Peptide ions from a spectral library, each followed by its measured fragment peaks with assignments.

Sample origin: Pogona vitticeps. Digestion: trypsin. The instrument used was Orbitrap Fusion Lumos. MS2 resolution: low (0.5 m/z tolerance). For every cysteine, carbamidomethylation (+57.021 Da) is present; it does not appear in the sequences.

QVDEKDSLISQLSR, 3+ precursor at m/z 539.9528
183.2 ... 60;
200.3 ... 67 = a2;
216.3 ... 34;
262.3 ... 64 = y2;
296.0 ... 43;
349.5 ... 42;
375.4 ... 140 = y3;
384.1 ... 33;
393.0 ... 47;
426.4 ... 84;
435.2 ... 77;
435.9 ... 89;
440.6 ... 79;
444.5 ... 85;
449.4 ... 59;
454.4 ... 39;
479.2 ... 44;
483.0 ... 56;
486.4 ... 48;
488.5 ... 53;
491.9 ... 142;
492.5 ... 48;
503.4 ... 167 = y4;
505.7 ... 40;
522.1 ... 44;
528.3 ... 104;
531.1 ... 33;
534.3 ... 444 = p-H2O+++;
549.6 ... 32;
555.4 ... 44;
557.4 ... 50;
564.6 ... 33;
572.4 ... 34;
573.5 ... 134;
582.4 ... 44 = b5-H2O;
590.4 ... 999 = y5;
629.5 ... 47;
638.6 ... 127 = y11++;
639.8 ... 44;
660.3 ... 34;
670.3 ... 54;
676.4 ... 44;
679.4 ... 40;
687.7 ... 112;
688.5 ... 59;
696.1 ... 196 = y12++;
698.4 ... 65 = b6-NH3;
703.5 ... 392 = y6;
717.9 ... 36;
745.3 ... 49;
767.4 ... 68;
784.4 ... 37 = b7-H2O;
785.4 ... 152 = b7-NH3;
801.5 ... 49;
816.5 ... 63 = y7;
852.8 ... 62;
870.4 ... 56;
880.4 ... 108;
897.5 ... 82 = b8-H2O;
898.4 ... 222 = b8-NH3;
903.6 ... 80 = y8;
915.5 ... 89 = b8;
1011.5 ... 34;
1018.5 ... 81 = y9
P(correct): 0.99

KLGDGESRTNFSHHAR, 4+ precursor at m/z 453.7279
187.4 ... 95;
192.4 ... 92;
197.3 ... 101;
260.6 ... 99;
346.5 ... 249;
383.4 ... 267 = y3;
399.2 ... 101;
405.2 ... 237;
424.7 ... 107;
428.1 ... 114;
431.6 ... 119;
439.0 ... 93;
440.3 ... 97;
442.5 ... 122;
445.7 ... 160;
449.8 ... 999;
462.8 ... 144;
464.1 ... 111;
467.2 ... 382 = y12+++;
475.5 ... 126;
481.5 ... 178;
486.4 ... 199;
489.4 ... 97;
498.5 ... 136;
500.3 ... 98;
502.6 ... 134;
505.5 ... 232;
507.1 ... 136;
514.6 ... 169;
518.9 ... 234;
520.5 ... 237 = y4;
522.6 ... 96;
524.6 ... 695 = y14+++;
529.4 ... 158;
541.5 ... 114;
546.5 ... 111;
551.1 ... 118;
554.5 ... 95;
555.5 ... 189;
556.5 ... 97;
559.7 ... 129;
562.1 ... 295;
562.9 ... 135;
565.5 ... 118;
571.6 ... 111;
577.3 ... 125;
580.4 ... 89;
589.4 ... 151;
594.6 ... 107;
598.5 ... 113;
600.4 ... 99 = b6;
603.5 ... 102 = b11++;
606.7 ... 124;
607.5 ... 231 = y5;
615.6 ... 262;
616.5 ... 123;
628.5 ... 98;
647.6 ... 111;
671.6 ... 96 = y11++;
691.4 ... 304;
700.0 ... 494 = y12++;
757.6 ... 322 = y13++;
777.2 ... 166;
786.1 ... 942 = y14++
P(correct): 0.99

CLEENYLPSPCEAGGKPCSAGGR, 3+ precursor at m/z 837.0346
246.2 ... 163 = a2;
274.2 ... 99 = b2;
403.2 ... 82 = b3;
532.3 ... 45 = b4;
629.2 ... 60 = b5-NH3;
646.3 ... 51 = b5;
658.9 ... 39;
695.4 ... 43;
702.5 ... 503 = y14++;
704.4 ... 180 = y7;
746.0 ... 170 = y15++;
751.3 ... 53;
764.3 ... 63;
766.3 ... 53;
773.8 ... 63;
781.3 ... 74 = a6;
785.4 ... 95 = y16-H2O++;
788.5 ... 57;
794.6 ... 999 = y16++;
809.4 ... 85 = b6;
816.6 ... 53;
819.9 ... 59;
828.6 ... 223;
831.4 ... 95 = p-H2O+++;
850.8 ... 381 = y17++;
851.6 ... 163;
861.6 ... 39;
883.7 ... 51;
884.4 ... 137;
887.5 ... 54;
901.6 ... 63;
905.5 ... 62 = b7-NH3;
921.3 ... 45;
932.6 ... 199 = y18++;
946.4 ... 100 = y10;
948.5 ... 50;
953.6 ... 51;
959.1 ... 89;
967.6 ... 54;
974.9 ... 43;
981.1 ... 49;
987.4 ... 289;
989.7 ... 161 = y19++;
995.3 ... 44;
999.8 ... 46;
1014.1 ... 71;
1017.6 ... 78 = y11;
1037.3 ... 40;
1045.3 ... 61;
1054.2 ... 130 = y20++;
1080.6 ... 50;
1100.8 ... 53;
1109.7 ... 50 = y21-H2O++;
1118.7 ... 161 = y21++;
1137.2 ... 52;
1146.5 ... 56 = y12;
1194.5 ... 48;
1256.5 ... 59;
1274.6 ... 46;
1361.0 ... 53;
1403.6 ... 131 = y14;
1490.7 ... 48 = y15;
1544.8 ... 41;
1587.7 ... 293 = y16
P(correct): 0.99

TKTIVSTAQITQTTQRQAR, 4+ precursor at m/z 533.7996
230.2 ... 44 = b2;
348.5 ... 53;
370.1 ... 46;
430.7 ... 87 = y7++;
438.3 ... 128;
444.4 ... 70;
482.5 ... 44;
486.4 ... 50;
489.7 ... 57;
494.8 ... 191 = y8++;
495.5 ... 74;
498.6 ... 50;
503.2 ... 62;
507.6 ... 69;
512.2 ... 93 = y4-H2O;
515.4 ... 63;
519.4 ... 62;
521.5 ... 174;
525.4 ... 56 = b5-H2O;
527.3 ... 56;
529.2 ... 124;
543.2 ... 100 = b5;
545.4 ... 656 = y9++;
546.1 ... 370;
561.5 ... 69;
570.8 ... 108;
571.6 ... 42;
575.6 ... 48;
577.7 ... 90;
579.5 ... 70;
581.7 ... 45;
586.4 ... 46;
590.1 ... 50;
594.0 ... 46;
597.2 ... 50;
602.1 ... 925 = y10++;
612.5 ... 61;
618.0 ... 64;
620.2 ... 55;
630.4 ... 68 = b6;
633.6 ... 97;
635.1 ... 64;
639.5 ... 51;
644.6 ... 51;
648.5 ... 43;
657.5 ... 272;
666.1 ... 999 = y11++;
669.0 ... 62;
684.1 ... 78;
689.6 ... 52;
692.8 ... 73;
693.6 ... 98;
701.6 ... 340 = y12++;
713.4 ... 87 = b7-H2O;
717.6 ... 44;
731.5 ... 81 = b7;
742.2 ... 56;
751.9 ... 100 = y13++;
777.6 ... 71;
786.6 ... 53;
795.7 ... 136 = y14++;
802.5 ... 73 = b8;
844.7 ... 56;
930.6 ... 108 = b9
P(correct): 0.99

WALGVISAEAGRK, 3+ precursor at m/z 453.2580
157.2 ... 59;
158.2 ... 77;
159.2 ... 318 = imm. W;
170.2 ... 156;
183.3 ... 56;
185.2 ... 107;
201.2 ... 64;
213.2 ... 101;
230.2 ... 162 = a2;
241.2 ... 97;
242.2 ... 116;
258.2 ... 150 = b2;
270.2 ... 131;
271.6 ... 84;
303.3 ... 60 = y2;
313.3 ... 101;
316.3 ... 71 = y6++;
325.3 ... 56;
326.2 ... 80;
339.2 ... 88;
341.3 ... 140;
346.8 ... 67;
355.4 ... 111 = b7-H2O++;
359.7 ... 94 = y7++;
360.3 ... 149 = y3;
367.3 ... 76;
382.3 ... 69;
408.2 ... 69;
410.2 ... 64 = b4-H2O;
411.3 ... 100;
414.3 ... 74 = y4-NH3;
416.4 ... 207 = y8++;
417.1 ... 74;
425.3 ... 60;
426.3 ... 86;
431.4 ... 295 = y4;
435.3 ... 194;
436.3 ... 267;
444.3 ... 70;
447.9 ... 203;
469.4 ... 91;
482.4 ... 187;
485.4 ... 54 = y10-H2O++;
494.6 ... 260 = y10++;
499.4 ... 59;
510.3 ... 190;
527.4 ... 94 = b5;
542.4 ... 67;
550.8 ... 208 = y11++;
551.6 ... 119;
560.4 ... 334 = y5;
566.5 ... 76;
586.6 ... 207 = y12++;
590.3 ... 107;
623.4 ... 72;
631.4 ... 354 = y6;
676.5 ... 87;
692.4 ... 73;
700.4 ... 79 = y7-H2O;
703.4 ... 64;
718.4 ... 999 = y7;
776.5 ... 65;
831.5 ... 492 = y8;
987.6 ... 173 = y10
P(correct): 0.99